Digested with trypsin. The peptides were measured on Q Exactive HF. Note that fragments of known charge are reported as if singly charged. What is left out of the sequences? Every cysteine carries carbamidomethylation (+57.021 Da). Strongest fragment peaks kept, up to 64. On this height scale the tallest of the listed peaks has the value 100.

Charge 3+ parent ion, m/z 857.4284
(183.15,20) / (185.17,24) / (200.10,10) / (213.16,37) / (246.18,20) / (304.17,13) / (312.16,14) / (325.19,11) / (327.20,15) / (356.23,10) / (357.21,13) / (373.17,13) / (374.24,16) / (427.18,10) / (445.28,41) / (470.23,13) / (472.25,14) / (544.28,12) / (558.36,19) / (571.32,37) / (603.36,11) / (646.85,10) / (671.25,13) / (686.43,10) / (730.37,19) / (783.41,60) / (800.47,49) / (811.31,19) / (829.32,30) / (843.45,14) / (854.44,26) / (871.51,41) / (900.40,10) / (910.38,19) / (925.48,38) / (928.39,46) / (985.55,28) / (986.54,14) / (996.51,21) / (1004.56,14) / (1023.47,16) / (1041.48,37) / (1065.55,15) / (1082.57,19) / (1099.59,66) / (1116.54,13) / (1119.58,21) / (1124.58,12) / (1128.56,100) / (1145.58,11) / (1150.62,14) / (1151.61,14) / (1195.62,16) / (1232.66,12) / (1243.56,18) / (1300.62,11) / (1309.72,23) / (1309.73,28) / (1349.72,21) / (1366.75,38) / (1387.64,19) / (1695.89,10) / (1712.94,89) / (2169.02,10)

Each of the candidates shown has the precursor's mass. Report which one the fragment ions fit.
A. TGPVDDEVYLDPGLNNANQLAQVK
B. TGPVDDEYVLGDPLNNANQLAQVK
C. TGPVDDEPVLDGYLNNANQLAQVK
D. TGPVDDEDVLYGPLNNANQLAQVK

D
Per candidate, the matched b and y ions number 11 for A, 11 for B, 10 for C and 15 for D.

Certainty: firm
Labelled peaks: internal-VL-CO (185.17), internal-AQ (200.10), internal-VL (213.16), y2 (246.18), internal-PVD (312.16), internal-PLN (325.19), y3-H2O (356.23), y3-NH3 (357.21), y3 (374.24), internal-PVDD (427.18), y4 (445.28), b5 (470.23), y5 (558.36), y12-NH3(2+) (646.85), internal-PVDDED (671.25), y6 (686.43), y7 (800.47), b8-H2O (811.31), b8 (829.32), y8 (871.51), a9 (900.40), b9-H2O (910.38), b9 (928.39), y9 (985.55), b10-H2O (1023.47), b10 (1041.48), y10-NH3 (1082.57), y10 (1099.59), b12-H2O (1243.56), y12 (1309.72), y13-NH3 (1349.72), y13 (1366.75)